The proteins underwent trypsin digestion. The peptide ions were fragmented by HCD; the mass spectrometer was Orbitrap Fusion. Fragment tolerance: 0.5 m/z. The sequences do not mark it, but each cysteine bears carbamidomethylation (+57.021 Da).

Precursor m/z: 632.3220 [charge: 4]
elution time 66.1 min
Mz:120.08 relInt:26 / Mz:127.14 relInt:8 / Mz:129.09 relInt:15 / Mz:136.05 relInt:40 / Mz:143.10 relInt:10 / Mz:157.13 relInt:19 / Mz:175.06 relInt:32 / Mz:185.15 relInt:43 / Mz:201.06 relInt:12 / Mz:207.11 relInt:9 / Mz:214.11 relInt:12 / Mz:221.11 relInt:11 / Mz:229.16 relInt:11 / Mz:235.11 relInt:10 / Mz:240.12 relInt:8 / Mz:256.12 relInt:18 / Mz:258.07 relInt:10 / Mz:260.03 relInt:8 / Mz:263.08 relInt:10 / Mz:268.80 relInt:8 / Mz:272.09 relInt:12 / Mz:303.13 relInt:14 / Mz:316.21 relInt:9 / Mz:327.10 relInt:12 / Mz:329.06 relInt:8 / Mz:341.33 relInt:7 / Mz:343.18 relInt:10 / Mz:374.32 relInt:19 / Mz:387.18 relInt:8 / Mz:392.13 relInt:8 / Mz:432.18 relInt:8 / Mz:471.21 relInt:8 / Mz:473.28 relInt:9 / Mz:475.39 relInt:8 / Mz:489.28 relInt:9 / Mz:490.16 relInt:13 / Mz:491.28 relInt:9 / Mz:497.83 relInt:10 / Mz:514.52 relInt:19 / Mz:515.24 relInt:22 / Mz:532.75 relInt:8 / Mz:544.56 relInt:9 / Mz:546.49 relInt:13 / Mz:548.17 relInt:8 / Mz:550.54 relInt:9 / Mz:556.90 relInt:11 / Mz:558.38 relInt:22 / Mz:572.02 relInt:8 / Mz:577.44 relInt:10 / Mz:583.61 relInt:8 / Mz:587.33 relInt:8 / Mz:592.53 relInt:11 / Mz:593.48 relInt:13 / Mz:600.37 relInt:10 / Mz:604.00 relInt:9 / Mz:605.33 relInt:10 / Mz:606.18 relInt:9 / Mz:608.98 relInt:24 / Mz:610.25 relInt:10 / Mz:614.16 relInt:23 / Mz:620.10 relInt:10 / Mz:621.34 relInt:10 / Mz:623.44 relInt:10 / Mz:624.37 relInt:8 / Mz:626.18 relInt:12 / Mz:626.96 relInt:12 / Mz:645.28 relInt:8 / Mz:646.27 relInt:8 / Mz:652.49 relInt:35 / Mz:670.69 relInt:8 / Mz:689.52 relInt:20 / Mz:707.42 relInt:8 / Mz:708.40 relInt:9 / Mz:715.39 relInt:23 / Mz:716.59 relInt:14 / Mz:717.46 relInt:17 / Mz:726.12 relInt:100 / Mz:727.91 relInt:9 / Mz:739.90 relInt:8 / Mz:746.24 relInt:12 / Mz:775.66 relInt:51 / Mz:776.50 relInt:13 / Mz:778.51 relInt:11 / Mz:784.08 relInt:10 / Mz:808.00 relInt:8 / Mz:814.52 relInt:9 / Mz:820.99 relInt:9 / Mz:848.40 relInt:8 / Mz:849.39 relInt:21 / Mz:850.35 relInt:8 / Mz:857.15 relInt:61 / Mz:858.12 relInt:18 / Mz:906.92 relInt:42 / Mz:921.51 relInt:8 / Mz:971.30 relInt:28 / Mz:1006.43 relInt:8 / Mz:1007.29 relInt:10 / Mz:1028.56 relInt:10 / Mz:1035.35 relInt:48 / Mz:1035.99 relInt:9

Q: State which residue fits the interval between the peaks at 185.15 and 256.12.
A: With a residue mass of 71.04, alanine (A) matches the gap of 70.97.

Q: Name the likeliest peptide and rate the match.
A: {"IAAAMGAEVYVFSTSPNKAEDAKR": "confident, 99%"}

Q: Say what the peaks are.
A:
- 120.08: imm F
- 136.05: imm Y
- 157.13: a2 or y1-18
- 175.06: y1
- 185.15: b2
- 256.12: b3
- 374.32: y3
- 471.21: y4-18
- 489.28: y4
- 515.24: b6
- 600.37: y5-18
- 652.49: y12^2
- 689.52: y6
- 715.39: b8
- 726.12: y13^2
- 775.66: y14^2
- 814.52: b9
- 857.15: y15^2
- 906.92: y16^2
- 971.30: y17^2
- 1006.43: y18^2
- 1028.56: y9
- 1035.35: y19^2

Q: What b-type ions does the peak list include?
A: b2, b3, b6, b8 and b9.

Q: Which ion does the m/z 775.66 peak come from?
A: That peak, m/z 775.66, is y14^2: the last 14 residues (VFSTSPNKAEDAKR), charge 2+.